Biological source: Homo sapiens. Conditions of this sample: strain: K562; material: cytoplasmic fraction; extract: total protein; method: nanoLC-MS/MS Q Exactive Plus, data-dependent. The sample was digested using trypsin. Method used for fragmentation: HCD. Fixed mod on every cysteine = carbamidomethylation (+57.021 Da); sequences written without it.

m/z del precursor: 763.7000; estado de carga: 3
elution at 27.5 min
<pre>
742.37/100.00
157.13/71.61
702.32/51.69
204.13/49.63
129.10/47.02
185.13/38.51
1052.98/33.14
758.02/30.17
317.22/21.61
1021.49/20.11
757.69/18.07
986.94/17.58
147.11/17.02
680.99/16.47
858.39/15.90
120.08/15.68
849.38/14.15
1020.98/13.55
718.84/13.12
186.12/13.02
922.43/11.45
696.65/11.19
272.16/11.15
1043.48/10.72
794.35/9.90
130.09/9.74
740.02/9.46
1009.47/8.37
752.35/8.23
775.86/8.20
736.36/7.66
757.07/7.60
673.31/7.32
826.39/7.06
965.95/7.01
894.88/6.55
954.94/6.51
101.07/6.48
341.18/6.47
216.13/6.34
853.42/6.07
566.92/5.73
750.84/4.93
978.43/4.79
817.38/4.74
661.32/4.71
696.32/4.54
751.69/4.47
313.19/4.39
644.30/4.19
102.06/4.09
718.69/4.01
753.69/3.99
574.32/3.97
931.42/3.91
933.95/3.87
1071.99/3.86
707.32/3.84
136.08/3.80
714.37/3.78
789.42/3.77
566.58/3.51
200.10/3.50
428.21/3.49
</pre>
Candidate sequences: {"ALSSSKQSSSSRDDNM[Oxidation]FQIGK": "secure"}
Elemental formula: C92H153N29O37S; Calculated monoisotopic mass: 2288.0703 Da; Precursor error: +3.4 ppm; Observed mass: 2288.078 Da
Explained peaks:
imm. Q	101.07
imm. F	120.08
y1-H2O	129.10
y1-NH3	130.09
y1	147.11
a2	157.13
b2	185.13
y2-H2O	186.12
y2	204.13
internal SK	216.13
b3	272.16
y3	317.22
b4-H2O	341.18
b5-H2O	428.21
b6	574.32
b13(2+)	661.32
y18(3+)	673.31
y19(3+)	702.32
y12(2+)	707.32
b14(2+)	718.84
y20(3+)	740.02
p-CH4SO(3+)	742.37
y13(2+)	750.84
p-NH3(3+)	758.02
b15(2+)	775.86
b8	789.42
y14(2+)	794.35
y15-CH4SO(2+)	826.39
b16(2+)	849.38
y7	853.42
y15(2+)	858.39
y16(2+)	922.43
y17-CH4SO(2+)	933.95
y17(2+)	965.95
b18-NH3(2+)	978.43
b18(2+)	986.94
y18(2+)	1009.47
y19-CH4SO(2+)	1020.98
y19-CH4SO(2+)+i	1021.49
b19(2+)	1043.48
y19(2+)	1052.98
b20(2+)	1071.99